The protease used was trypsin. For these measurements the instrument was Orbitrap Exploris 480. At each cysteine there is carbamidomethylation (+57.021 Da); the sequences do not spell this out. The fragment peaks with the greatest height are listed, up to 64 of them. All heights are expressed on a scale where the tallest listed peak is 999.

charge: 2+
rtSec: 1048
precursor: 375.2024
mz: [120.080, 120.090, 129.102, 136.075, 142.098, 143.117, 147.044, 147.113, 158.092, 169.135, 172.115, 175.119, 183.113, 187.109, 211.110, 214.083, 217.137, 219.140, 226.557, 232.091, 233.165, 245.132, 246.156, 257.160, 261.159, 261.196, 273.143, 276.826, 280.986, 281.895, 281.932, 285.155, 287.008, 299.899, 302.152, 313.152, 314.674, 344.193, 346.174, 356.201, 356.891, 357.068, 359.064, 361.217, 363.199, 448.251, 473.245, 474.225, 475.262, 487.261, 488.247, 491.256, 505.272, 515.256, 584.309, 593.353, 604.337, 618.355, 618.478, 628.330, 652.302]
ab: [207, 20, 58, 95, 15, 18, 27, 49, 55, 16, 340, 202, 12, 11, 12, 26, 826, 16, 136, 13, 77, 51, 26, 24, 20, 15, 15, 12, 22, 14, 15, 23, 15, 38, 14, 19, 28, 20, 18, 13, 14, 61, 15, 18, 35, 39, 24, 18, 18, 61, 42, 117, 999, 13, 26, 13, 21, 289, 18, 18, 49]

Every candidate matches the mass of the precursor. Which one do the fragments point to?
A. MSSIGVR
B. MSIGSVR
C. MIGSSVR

Option C. The b and y ion matches total 2 for A, 3 for B and 7 for C.

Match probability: 95%
Peak identities: y1-NH3 158.092, y1 175.119, internal SV 187.109, internal GSS-H2O 214.083, a2 217.137, internal GSS 232.091, b2 245.132, y2-NH3 257.160, b3 302.152, y3-NH3 344.193, y3 361.217, y4 448.251, y5-H2O 487.261, y5-NH3 488.247, y5 505.272, y6 618.355